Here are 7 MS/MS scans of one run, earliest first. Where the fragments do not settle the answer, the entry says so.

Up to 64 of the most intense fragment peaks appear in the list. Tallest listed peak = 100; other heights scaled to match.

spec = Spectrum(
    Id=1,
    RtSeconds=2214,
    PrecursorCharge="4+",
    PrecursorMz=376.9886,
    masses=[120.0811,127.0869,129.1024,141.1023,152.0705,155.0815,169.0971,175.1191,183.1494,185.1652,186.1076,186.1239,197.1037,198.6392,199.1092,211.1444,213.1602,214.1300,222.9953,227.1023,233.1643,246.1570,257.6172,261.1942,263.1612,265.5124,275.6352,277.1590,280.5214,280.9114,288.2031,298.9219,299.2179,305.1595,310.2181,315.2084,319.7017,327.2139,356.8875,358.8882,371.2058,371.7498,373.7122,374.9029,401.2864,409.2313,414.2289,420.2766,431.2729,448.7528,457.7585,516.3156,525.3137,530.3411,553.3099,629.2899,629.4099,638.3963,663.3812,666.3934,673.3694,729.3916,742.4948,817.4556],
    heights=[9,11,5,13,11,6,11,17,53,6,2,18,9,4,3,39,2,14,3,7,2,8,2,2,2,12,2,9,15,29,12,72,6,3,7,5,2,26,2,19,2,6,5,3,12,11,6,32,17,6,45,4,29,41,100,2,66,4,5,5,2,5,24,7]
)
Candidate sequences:
  GRIPEIPLVVK(+57.02)AR [0.75]
Peak assignments: y1 = 175.12; int. IP-CO = 183.15; int. LV-CO = 185.17; b2-NH3 = 197.10; int. PE-CO = 199.11; int. IP = 211.14; int. LV = 213.16; b2 = 214.13; int. PE = 227.10; y2 = 246.16; b5++ = 277.16; y7+++ = 280.52; a3 = 299.22; y5++ = 315.21; b3 = 327.21; y6++ = 371.75; b7-NH3++ = 373.71; y7++ = 420.28; y3 = 431.27; a5 = 525.31; y4 = 530.34; b5 = 553.31; y5 = 629.41; a6 = 638.40; b6 = 666.39; y6 = 742.49

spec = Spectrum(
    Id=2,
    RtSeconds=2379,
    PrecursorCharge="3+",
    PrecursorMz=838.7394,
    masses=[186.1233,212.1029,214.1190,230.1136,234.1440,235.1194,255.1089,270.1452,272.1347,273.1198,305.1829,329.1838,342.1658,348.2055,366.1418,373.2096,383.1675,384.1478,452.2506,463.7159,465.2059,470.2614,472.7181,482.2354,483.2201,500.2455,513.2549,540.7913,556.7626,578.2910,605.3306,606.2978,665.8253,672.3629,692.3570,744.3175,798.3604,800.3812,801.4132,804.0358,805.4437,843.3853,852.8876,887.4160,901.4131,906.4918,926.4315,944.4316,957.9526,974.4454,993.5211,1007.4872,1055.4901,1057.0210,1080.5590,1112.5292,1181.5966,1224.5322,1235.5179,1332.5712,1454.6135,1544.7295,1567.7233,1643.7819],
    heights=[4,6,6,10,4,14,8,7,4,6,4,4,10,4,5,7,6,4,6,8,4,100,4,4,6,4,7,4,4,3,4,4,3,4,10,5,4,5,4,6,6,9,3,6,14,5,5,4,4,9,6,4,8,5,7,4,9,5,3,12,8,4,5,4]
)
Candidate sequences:
  GNTQVVLPHLTESYSSSQDPPEK at M+1 [0.99]
Peak assignments: int. TQ-H2O = 212.10; int. TQ = 230.11; int. PH = 235.12; b3-H2O = 255.11; b3 = 273.12; int. TQV = 329.18; int. LPH = 348.21; y3 = 373.21; b4-H2O = 383.17; b4-NH3 = 384.15; y4-H2O = 452.25; y4 = 470.26; b5-H2O = 482.24; b5-NH3 = 483.22; b5 = 500.25; int. PHLTE = 578.29; y7 = 800.38; y15++ = 852.89; y8 = 887.42; y16++ = 901.41; y17++ = 957.95; y9 = 974.45; y18++ = 1007.49; y19++ = 1057.02; y20-NH3++ = 1112.53; y11 = 1224.53; y13 = 1454.61; y14 = 1567.72

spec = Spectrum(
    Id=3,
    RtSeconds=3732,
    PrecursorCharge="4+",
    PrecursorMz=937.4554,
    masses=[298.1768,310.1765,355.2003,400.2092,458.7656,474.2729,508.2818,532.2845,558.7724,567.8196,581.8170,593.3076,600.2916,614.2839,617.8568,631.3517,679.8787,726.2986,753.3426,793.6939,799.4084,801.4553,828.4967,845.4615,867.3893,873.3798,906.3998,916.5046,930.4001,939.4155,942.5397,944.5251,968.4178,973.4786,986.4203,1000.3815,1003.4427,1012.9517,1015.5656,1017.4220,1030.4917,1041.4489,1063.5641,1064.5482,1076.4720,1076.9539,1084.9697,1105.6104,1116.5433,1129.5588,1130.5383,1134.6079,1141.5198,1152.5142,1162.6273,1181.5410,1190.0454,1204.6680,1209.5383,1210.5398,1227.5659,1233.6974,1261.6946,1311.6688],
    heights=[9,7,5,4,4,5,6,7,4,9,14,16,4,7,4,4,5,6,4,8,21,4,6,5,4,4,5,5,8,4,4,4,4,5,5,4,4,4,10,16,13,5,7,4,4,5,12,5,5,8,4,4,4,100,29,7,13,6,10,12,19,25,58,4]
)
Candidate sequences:
  KVGYNPKTVAFVPISGFN(+0.98)GDNM(+15.99)LQPSTNC(+57.02)PWYK [0.40]
  KVGYNPKTVAFVPISGFNGDN(+0.98)M(+15.99)LQPSTNC(+57.02)PWYK [0.10]
  KVGYNPKTVAFVPISGFNGDNM(+15.99)LQPSTNC(+57.02)PWYK at M+1 [0.05]
The 1 Da shift has two readings: isotope or deamidation.
Peak assignments (first sequence): int. PIS = 298.18; y2 = 310.18; int. PISG = 355.20; y4 = 593.31; y5 = 753.34; b15++ = 801.46; y6 = 867.39; y9 = 1152.51

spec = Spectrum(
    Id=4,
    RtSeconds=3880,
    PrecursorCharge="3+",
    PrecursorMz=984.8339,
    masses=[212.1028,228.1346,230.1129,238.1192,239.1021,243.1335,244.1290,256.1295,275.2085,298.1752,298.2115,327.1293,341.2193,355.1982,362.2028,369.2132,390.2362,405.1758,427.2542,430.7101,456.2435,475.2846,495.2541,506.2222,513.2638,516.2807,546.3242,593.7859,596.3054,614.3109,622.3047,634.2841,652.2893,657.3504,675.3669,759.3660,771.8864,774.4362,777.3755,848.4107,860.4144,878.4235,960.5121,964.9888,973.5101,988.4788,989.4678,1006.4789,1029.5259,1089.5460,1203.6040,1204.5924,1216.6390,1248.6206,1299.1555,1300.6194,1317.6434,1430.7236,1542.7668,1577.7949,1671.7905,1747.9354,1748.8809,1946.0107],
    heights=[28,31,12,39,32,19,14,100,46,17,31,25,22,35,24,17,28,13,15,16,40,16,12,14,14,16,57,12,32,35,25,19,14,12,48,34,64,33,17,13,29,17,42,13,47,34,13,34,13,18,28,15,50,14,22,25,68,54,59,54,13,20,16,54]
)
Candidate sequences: no confident match

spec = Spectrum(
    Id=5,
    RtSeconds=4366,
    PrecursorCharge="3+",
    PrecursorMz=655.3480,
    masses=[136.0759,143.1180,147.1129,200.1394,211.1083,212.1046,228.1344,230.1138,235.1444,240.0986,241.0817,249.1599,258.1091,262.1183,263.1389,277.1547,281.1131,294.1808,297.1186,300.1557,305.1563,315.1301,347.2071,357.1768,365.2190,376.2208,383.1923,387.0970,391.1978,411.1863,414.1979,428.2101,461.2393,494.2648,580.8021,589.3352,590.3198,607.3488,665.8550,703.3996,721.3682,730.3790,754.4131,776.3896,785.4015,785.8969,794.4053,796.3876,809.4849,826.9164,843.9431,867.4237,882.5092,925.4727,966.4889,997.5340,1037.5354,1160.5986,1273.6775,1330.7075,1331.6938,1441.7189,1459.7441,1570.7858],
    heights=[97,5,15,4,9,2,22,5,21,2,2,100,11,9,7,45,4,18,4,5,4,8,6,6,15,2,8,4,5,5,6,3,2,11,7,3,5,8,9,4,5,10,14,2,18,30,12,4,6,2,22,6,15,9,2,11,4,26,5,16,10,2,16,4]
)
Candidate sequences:
  IYVQEGIYDKFLEAFK at M+1 [0.99]
Peak assignments: imm. Y = 136.08; y1 = 147.11; int. VQ-CO = 200.14; int. VQ = 228.13; int. QE-CO = 230.11; int. YV-CO = 235.14; int. QE-H2O = 240.10; a2 = 249.16; int. QE = 258.11; int. YV = 263.14; b2 = 277.15; y2 = 294.18; int. QEG-H2O = 297.12; int. EGI = 300.16; int. QEG = 315.13; y3-H2O = 347.21; int. VQE = 357.18; y3 = 365.22; b3 = 376.22; int. YVQ = 391.20; int. VQEG = 414.20; int. FLEA = 461.24; y4 = 494.26; y9++ = 580.80; y5-H2O = 589.34; y5-NH3 = 590.32; y5 = 607.35; y11++ = 665.86; y12-H2O++ = 721.37; y12++ = 730.38; y6 = 754.41; y13-H2O++ = 785.40; y13-NH3++ = 785.90; y13++ = 794.41; b14-NH3++ = 826.92; y14++ = 843.94; y7 = 882.51; y15++ = 925.47; b8 = 966.49; y8 = 997.53; y9 = 1160.60; y10 = 1273.68; y11 = 1330.71; y12 = 1459.74; y13-NH3 = 1570.79

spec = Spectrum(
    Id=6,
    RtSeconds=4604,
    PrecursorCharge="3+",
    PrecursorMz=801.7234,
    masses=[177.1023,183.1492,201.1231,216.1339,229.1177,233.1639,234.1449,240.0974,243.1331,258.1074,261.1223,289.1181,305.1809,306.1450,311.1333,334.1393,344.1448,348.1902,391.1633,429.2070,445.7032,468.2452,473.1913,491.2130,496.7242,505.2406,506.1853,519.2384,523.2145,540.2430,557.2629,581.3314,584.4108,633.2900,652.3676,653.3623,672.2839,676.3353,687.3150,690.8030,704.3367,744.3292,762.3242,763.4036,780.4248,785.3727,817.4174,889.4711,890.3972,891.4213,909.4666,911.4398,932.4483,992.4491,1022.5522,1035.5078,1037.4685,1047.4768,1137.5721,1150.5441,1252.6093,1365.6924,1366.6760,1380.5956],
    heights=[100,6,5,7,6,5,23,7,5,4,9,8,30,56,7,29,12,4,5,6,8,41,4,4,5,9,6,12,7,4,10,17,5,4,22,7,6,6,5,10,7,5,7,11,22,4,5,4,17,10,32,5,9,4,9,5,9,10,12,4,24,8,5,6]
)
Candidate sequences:
  FEGDK(+58.01)QQFLDDLEQALYASK [0.65]
Peak assignments: int. LD-CO = 201.12; y2-H2O = 216.13; int. LD = 229.12; y2 = 234.14; int. EQ-H2O = 240.10; int. LE = 243.13; int. EQ = 258.11; y3 = 305.18; a3 = 306.15; b3 = 334.14; int. LDD = 344.14; int. ALY = 348.19; y4 = 468.25; int. DDLE = 473.19; int. FLDD = 491.21; y5 = 581.33; y6 = 652.37; y7-NH3 = 763.40; y7 = 780.42; y8 = 909.47; y9 = 1022.55; y17++ = 1035.51; y10 = 1137.57; y11 = 1252.61; y12 = 1365.69

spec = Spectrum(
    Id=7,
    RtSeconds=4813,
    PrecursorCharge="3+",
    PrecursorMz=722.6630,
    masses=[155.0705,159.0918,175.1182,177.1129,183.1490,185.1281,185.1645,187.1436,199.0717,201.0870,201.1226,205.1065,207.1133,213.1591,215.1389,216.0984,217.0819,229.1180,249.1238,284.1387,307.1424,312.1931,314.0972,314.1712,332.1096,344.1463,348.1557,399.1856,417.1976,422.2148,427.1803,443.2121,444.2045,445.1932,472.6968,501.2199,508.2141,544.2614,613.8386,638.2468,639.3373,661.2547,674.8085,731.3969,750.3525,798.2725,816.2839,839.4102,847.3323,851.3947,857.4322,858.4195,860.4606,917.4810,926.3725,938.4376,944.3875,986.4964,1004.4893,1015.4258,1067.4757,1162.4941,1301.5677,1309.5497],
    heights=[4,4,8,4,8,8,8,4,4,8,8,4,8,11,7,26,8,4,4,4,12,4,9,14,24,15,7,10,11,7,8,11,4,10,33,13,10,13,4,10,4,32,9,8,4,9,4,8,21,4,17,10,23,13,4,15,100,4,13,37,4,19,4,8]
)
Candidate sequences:
  TN(+0.98)DLVLAEFFAPWC(+57.02)GHC(+57.02)K [0.95]
Peak assignments: imm. W = 159.09; int. LA = 185.13; int. LV-CO = 185.16; b2-H2O = 199.07; int. AE = 201.09; int. DL-CO = 201.12; int. LV = 213.16; b2 = 217.08; int. DL = 229.12; int. PW = 284.14; y2 = 307.14; b3-H2O = 314.10; int. LAE = 314.17; b3 = 332.11; int. N(+0.98)DL = 344.15; int. AEF = 348.16; a4 = 417.20; b4-H2O = 427.18; int. N(+0.98)DLV = 443.21; y3 = 444.20; b4 = 445.19; y7++ = 472.70; y4 = 501.22; y8++ = 508.21; b5 = 544.26; int. PWC(+57.02)GH = 638.25; b6-H2O = 639.34; y5 = 661.25; b8-H2O = 839.41; y6 = 847.33; b8 = 857.43; y7 = 944.39; b9 = 1004.49; y8 = 1015.43; y9 = 1162.49; y10 = 1309.55

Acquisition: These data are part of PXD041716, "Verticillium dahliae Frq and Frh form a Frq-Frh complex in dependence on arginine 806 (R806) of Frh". The sample derives from Verticillium dahliae JR2. Sample details: strain: JR2; material: mycelium; medium: simulated xylem medium (liquid); time: 2 days. Digestion of the proteins employed trypsin. Instrument: Q Exactive HF (fragmentation by HCD).